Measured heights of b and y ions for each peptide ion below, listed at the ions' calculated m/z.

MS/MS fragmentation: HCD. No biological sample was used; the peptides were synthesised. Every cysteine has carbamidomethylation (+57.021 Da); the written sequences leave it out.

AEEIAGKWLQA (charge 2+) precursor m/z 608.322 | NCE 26
[201.087,90] b2
[218.114,27] y2
[330.130,90] b3
[331.198,5] y3
[443.214,24] b4
[499.769,5] b9²⁺
[514.251,16] b5
[517.277,7] y4
[563.798,6] b10²⁺
[645.372,8] y5
[702.393,64] y6
[773.430,100] y7
[885.446,22] b8
[886.515,36] y8
[998.531,50] b9
[1015.557,27] y9

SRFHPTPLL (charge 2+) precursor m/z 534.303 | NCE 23
[244.140,1] b2
[245.186,4] y2
[342.239,100] y3
[363.688,13] b6²⁺
[391.209,1] b3
[412.214,4] b7²⁺
[443.286,3] y4
[468.756,80] b8²⁺
[528.268,52] b4
[540.339,28] y5
[625.320,3] b5
[726.368,72] b6
[936.505,1] b8

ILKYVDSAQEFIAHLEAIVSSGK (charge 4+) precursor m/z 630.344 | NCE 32
[147.113,23] y1
[204.134,22] y2
[227.175,38] b2
[291.166,22] y3
[355.270,5] b3
[366.718,6] b6²⁺
[378.198,62] y4
[410.234,12] b7²⁺
[445.753,8] b8²⁺
[477.267,42] y5
[509.782,3] b9²⁺
[518.334,10] b4
[520.790,58] y10²⁺
[556.309,69] y11²⁺
[590.351,17] y6
[612.851,41] y12²⁺
[617.402,19] b5
[661.388,32] y7
[686.385,95] y13²⁺
[732.429,23] b6
[750.906,100] y14²⁺
[764.734,17] y21³⁺
[790.430,57] y8
[791.421,28] b22³⁺
[802.429,12] y22³⁺
[814.936,41] y15²⁺
[819.461,27] b7
[850.454,9] y16²⁺
[864.970,4] b15²⁺
[890.498,26] b8
[893.970,6] y17²⁺
[903.515,56] y9
[951.484,11] y18²⁺
[1001.018,6] y19²⁺
[1018.557,12] b9
[1040.573,34] y10
[1082.550,5] y20²⁺
[1111.611,33] y11
[1147.599,6] b10
[1224.695,8] y12

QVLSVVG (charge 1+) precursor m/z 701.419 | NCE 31
[175.108,13] y2
[228.134,100] b2
[274.176,6] y3
[341.218,54] b3
[428.250,41] b4
[527.319,17] b5